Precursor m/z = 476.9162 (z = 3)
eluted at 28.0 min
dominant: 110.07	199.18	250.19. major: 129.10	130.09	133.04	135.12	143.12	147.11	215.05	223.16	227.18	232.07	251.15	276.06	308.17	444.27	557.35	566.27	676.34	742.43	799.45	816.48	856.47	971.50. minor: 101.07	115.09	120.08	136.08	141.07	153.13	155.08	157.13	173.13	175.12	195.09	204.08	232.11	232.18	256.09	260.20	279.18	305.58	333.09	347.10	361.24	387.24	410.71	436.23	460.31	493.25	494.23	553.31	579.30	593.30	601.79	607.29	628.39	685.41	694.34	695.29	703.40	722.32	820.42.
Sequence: IIAC[Carbamidomethyl]DGGGGALGHPK[Label:13C(6)], 99%
Modified residues: carbamidomethylation on C4 and a heavy SILAC label on K15; Precursor error: -1.3 ppm; Intensity explained: 61%; Bond coverage: 13 of 14; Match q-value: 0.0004; Protein match: NADH dehydrogenase [ubiquinone] iron-sulfur protein 6, mitochondrial (Ndufs6, P52503); Location: 76-90; Neutral mass: 1427.727 Da
Interpreted peaks: 153.13 = y(1); 250.19 = y(2); 387.24 = y(3); 444.27 = y(4); 557.35 = y(5); 279.18 = y(5) 2+; 628.39 = y(6); 685.41 = y(7); 742.43 = y(8); 799.45 = y(9); 856.47 = y(10); 971.50 = y(11); 566.27 = y(12) 2+; 601.79 = y(13) 2+; 227.18 = b(2); 135.12 = y(1)-H2O; 232.18 = y(2)-H2O; 199.18 = a(2); 195.09 = int GH; 204.08 = int AC[Carbamidomethyl]-CO; 232.07 = int AC[Carbamidomethyl]; 276.06 = int C[Carbamidomethyl]D; 308.17 = int LGH; 333.09 = int C[Carbamidomethyl]DG; 347.10 = int AC[Carbamidomethyl]D; 110.07 = imm. H; 133.04 = imm. C(cam)

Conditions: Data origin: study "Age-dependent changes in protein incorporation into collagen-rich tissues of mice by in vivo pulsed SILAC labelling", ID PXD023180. The material is from Mus musculus. Experimental condition: treatment: pulsed SILAC heavy lysine diet. The proteins had been digested by trypsin. Fragmentation by HCD.